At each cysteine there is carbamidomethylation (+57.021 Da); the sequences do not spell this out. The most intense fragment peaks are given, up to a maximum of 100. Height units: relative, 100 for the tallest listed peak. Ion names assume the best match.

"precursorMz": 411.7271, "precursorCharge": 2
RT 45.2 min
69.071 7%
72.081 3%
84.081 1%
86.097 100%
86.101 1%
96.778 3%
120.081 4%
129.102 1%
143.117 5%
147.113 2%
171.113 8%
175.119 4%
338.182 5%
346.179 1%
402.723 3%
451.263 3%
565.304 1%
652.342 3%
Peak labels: 175.12 -> y1, 338.18 -> y2, 451.26 -> y3, 565.30 -> y4, 652.34 -> y5, 171.11 -> b2, 346.18 -> y6-H2O++, 143.12 -> a2, 402.72 -> precursor-H2O++, 86.10 -> L/I immonium
Matches:
* IGSNLYR (firm)
PTMs: none; Elemental formula: C36H59N11O11; Theoretical neutral mass: 821.4396 Da; Error: +0.1 ppm; Matched intensity: 85%; Cleavages seen: 5 of 6; Protein: Flagellar basal-body rod protein FlgG (flgG, P23446); Observed mass: 821.440 Da

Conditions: Species listed for the study: Escherichia coli and Bacillus subtilis subsp. subtilis 6051-HGW. The peptides come from proteins digested with trypsin. Acquired on Q Exactive Plus with HCD.